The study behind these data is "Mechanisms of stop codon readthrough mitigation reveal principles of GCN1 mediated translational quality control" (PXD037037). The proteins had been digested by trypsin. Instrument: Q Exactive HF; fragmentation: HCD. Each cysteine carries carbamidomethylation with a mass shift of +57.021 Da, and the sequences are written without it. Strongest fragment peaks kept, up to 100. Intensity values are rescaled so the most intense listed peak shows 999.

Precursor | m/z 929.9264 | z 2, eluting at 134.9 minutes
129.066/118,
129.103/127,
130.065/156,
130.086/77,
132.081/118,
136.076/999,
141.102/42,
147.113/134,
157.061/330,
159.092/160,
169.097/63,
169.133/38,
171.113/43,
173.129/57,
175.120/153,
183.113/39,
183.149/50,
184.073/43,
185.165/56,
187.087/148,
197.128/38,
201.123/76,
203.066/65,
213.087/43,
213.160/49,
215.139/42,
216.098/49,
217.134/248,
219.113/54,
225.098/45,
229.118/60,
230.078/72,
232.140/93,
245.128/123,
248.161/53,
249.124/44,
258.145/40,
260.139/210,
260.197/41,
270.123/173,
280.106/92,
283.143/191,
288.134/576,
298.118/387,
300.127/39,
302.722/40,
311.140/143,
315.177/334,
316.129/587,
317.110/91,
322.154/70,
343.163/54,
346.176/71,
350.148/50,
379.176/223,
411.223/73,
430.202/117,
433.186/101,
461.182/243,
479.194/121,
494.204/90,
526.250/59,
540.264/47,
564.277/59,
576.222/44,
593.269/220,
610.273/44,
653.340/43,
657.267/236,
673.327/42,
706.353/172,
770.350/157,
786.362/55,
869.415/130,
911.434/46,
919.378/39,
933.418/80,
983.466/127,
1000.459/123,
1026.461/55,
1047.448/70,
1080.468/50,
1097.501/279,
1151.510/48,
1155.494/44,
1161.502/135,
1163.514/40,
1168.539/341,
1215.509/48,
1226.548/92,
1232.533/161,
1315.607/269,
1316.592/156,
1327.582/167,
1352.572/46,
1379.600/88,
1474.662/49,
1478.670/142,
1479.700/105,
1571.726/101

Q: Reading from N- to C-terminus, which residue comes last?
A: K, lysine.

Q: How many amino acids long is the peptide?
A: Number of residues: 15.

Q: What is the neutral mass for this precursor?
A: Take the m/z, subtract 1.00728, multiply what remains by 2, and you get 1857.838 Da.

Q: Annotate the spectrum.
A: y1 +K = 147.113; y2 +T = 248.161; y3 +Y = 411.223; y4 +E = 540.264; y5 +L = 653.340; y7 +EE = 911.434; y8 +D = 1026.461; y9 +E = 1155.494; y10 +A = 1226.548; y11 +T = 1327.582; y12 +F = 1474.662; y13 +P = 1571.726; y13^2 = 786.362; b2 +TW = 288.134; y1-18 = 129.103; y1-17 = 130.086; b2-18 = 270.123; a2 = 260.139; internal PFT = 346.176; imm Y = 136.076; imm W = 159.092

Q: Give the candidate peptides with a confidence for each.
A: TWPFTAEDEELEYTK (99%)

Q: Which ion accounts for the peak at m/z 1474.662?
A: The peak at m/z 1474.662 belongs to y12, i.e. the last 12 residues (FTAEDEELEYTK), charge 1+.

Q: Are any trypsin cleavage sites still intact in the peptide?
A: No missed sites.

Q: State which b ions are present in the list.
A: b2.

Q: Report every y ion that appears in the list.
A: y1, y2, y3, y4, y5, y7, y8, y9, y10, y11, y12 and y13.